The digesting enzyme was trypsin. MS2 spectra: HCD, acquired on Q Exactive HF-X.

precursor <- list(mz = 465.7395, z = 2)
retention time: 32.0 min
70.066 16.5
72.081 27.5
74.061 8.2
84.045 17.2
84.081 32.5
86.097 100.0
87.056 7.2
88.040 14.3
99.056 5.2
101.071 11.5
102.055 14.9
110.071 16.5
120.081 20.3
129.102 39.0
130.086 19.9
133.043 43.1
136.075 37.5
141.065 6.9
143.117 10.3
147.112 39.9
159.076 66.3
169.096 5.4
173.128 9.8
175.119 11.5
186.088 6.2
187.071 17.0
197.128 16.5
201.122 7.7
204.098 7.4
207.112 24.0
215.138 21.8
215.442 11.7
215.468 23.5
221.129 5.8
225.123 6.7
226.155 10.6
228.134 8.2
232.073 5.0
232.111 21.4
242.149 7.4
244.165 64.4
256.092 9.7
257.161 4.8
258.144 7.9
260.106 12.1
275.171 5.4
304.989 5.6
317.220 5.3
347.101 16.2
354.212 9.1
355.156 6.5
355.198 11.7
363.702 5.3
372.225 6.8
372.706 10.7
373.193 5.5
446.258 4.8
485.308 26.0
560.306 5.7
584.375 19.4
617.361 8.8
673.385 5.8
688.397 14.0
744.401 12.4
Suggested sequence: DAC(+57.02)VIQPK (confidence 99%)
Mods: carbamidomethylation on C3; Elemental formula: C39H67N11O13S; Error: +0.4 ppm; Explained intensity: 64%; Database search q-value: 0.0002; Neutral mass: 929.464 Da; Order not fixed by the main ion series: D1-A2
Marked peaks: 86.10: Imm-L/I | 159.08: a2 | 244.17: y2 | 133.04: Imm-C(cam) | 147.11: y1 | 129.10: y1-18 | 84.08: Imm-K-17 | 72.08: Imm-V | 485.31: y4 | 232.11: C(+57.02)V-28 internal | 130.09: y1-17 | 584.38: y5 | 84.05: Imm-Q-17 | 187.07: b2 | 70.07: Imm-P | 347.10: b3 | 88.04: a1 | 744.40: y6 | 260.11: C(+57.02)V internal | 355.20: y3-17 | 101.07: Imm-Q | 372.71: y6^2+ | 226.16: y2-18 | 354.21: y3-18 | 242.15: IQ internal | 372.23: y3 | 232.07: AC(+57.02) internal